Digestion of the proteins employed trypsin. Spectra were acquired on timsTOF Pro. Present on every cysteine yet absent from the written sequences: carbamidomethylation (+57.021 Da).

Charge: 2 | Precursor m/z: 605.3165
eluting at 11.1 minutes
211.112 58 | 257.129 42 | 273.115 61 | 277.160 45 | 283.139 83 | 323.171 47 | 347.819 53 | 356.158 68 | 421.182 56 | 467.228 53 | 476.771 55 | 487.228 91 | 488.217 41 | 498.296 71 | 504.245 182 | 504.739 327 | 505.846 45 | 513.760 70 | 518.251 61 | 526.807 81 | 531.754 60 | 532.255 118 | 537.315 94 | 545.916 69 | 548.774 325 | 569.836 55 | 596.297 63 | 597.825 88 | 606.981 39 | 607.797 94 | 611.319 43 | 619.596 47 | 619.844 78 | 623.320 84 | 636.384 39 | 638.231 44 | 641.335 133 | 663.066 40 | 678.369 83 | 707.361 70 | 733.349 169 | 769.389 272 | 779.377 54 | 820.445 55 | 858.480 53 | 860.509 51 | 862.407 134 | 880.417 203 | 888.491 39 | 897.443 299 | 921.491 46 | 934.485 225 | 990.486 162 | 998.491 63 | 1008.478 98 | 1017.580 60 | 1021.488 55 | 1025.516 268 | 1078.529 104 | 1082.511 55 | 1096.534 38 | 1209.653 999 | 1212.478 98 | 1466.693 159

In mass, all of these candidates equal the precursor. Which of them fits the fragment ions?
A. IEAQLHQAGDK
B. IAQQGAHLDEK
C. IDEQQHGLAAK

B, that is, IAQQGAHLDEK. Matched b and y ions by option: 5 for A, 8 for B and 3 for C.

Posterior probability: 99%
Interpreted peaks: 504.245: y9-H2O++; 504.739: y9-NH3++; 532.255: b10++; 548.774: y10++; 623.320: y5-H2O+; 641.335: y5+; 769.389: y7+; 880.417: y8-NH3+; 897.443: y8+; 934.485: b9+; 1008.478: y9-NH3+; 1025.516: y9+; 1078.529: y10-H2O+; 1096.534: y10+